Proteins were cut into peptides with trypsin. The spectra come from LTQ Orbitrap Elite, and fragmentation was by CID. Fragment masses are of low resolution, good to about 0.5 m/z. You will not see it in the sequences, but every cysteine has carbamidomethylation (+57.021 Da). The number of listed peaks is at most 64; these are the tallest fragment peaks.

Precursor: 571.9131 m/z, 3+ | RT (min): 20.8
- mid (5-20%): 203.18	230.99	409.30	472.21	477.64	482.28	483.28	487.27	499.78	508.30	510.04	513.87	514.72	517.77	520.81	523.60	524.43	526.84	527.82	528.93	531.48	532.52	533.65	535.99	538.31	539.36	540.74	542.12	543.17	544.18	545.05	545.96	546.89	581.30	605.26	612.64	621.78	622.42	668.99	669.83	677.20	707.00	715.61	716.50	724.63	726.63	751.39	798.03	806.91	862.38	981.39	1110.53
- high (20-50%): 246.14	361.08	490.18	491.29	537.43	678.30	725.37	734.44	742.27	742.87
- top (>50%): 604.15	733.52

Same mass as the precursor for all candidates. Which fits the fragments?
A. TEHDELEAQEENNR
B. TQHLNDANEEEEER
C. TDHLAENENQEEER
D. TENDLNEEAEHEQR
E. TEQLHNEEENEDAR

Option E. Matched b and y fragment ions: 8 for A, 2 for B, 3 for C, 4 for D and 17 for E.

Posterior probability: 0.99
Ion assignments: 733.52 y6 | 604.15 y5 | 742.27 y12++ | 734.44 y6 iso1 | 491.29 b8++ | 246.14 y2 | 678.30 y11++ | 490.18 y4 | 361.08 y3 | 546.89 b9-H2O++ | 482.28 b8-H2O++ | 677.20 b11++ | 472.21 b4 | 230.99 b2 | 806.91 y13++ | 621.78 y10++ | 612.64 b10++ or y10-H2O++ | 1110.53 b9 | 605.26 y5 iso1 | 981.39 b8 | 487.27 y8-H2O++ | 862.38 y7 | 581.30 a5 | 203.18 a2